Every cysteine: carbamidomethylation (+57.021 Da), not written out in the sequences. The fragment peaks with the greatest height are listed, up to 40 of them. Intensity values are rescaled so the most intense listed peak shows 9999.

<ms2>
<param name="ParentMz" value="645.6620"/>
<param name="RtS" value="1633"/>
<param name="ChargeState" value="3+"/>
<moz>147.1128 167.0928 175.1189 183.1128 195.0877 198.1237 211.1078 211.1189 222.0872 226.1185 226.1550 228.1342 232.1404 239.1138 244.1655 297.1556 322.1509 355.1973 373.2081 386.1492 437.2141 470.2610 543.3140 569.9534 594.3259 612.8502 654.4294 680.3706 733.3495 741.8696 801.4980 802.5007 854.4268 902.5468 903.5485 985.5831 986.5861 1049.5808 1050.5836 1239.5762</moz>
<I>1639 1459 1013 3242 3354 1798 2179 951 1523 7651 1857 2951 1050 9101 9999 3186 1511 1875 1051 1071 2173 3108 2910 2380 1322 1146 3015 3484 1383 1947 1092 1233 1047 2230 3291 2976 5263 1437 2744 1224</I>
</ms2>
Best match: LNPQAFENNNIHGLEPK
Certainty: good
Mods: none | Formula: C85H131N25O27 | Monoisotopic mass: 1933.9646 Da | Precursor mass error: -0.2 ppm | Cleavages seen: 7 of 16 | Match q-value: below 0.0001 | From protein: Membrane protein (VSAL_I1074, B6EIW5) | Location: 110-126 | Residues whose order the peaks leave open: L1-N2, P3-Q4, A5-I11, G13-L14
Fragment matches: 147.1128 [y1], 211.1078 [b2-NH3], 226.1550 [y2-H2O], 228.1342 [b2], 244.1655 [y2], 297.1556 [PQA internal], 355.1973 [y3-H2O], 373.2081 [y3], 437.2141 [HGLE internal], 543.3140 [y5], 569.9534 [y15+++], 680.3706 [y6], 741.8696 [y13++], 854.4268 [y15++]
Probable co-eluting peptide: THM(+15.99)TFPVLLGR/2 at m/z 644.35, with 175.1189 [y1], 232.1404 [y2], 239.1138 [b2], 386.1492 [b3], 654.4294 [y6], 801.4980 [y7], 902.5468 [y8], 1049.5808 [y9]

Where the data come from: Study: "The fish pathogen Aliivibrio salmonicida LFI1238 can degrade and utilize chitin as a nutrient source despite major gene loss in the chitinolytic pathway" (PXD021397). Biological source: Aliivibrio salmonicida LFI1238. The sample: strain: LFI1238; medium: minimal medium with 1% beta-chitin as sole carbon source; time: mid-exponential phase. Digestion of the proteins employed trypsin. Measured on Q Exactive (HCD).